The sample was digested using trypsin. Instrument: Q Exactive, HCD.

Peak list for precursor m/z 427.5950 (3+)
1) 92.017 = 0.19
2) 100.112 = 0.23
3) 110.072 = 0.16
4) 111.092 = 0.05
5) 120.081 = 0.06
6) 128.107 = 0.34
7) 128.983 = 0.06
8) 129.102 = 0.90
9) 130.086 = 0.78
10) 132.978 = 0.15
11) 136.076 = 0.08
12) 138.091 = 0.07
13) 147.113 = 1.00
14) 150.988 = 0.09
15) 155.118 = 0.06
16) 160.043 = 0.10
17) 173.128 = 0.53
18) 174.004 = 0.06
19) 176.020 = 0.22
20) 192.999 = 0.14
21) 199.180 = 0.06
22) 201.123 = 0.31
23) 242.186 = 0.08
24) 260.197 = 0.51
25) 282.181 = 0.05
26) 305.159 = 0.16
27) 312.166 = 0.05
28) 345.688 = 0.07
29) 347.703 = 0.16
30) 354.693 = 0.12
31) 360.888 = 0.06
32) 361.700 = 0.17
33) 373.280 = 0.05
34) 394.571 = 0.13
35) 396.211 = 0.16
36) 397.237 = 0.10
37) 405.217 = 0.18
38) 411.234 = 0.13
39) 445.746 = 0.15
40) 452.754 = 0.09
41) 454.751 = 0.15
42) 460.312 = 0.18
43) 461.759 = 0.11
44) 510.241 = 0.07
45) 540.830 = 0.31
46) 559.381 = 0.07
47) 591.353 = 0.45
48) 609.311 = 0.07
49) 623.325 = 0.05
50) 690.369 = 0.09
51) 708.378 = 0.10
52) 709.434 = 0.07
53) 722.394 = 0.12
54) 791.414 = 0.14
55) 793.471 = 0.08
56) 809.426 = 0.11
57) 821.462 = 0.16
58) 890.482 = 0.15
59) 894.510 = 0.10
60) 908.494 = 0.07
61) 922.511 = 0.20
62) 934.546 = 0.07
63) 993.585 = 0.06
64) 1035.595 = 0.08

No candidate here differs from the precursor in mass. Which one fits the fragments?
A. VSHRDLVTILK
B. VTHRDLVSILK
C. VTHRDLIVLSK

B. How many b and y ions match? 8 for A, 16 for B and 10 for C.

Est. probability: 0.99
Peak annotations:
110.072 immonium H
129.102 y1-H2O
130.086 y1-NH3
147.113 y1
173.128 a2
201.123 b2
242.186 y2-H2O
260.197 y2
305.159 b5(2+)
360.888 y9(3+)
361.700 b6(2+)
373.280 y3
394.571 y10(3+)
411.234 b7(2+)
445.746 b8-H2O(2+)
454.751 b8(2+)
460.312 y4
510.241 THRD internal
540.830 y9(2+)
559.381 y5
591.353 y10(2+)
609.311 b5
722.394 b6
793.471 a7
821.462 b7
890.482 b8-H2O
908.494 b8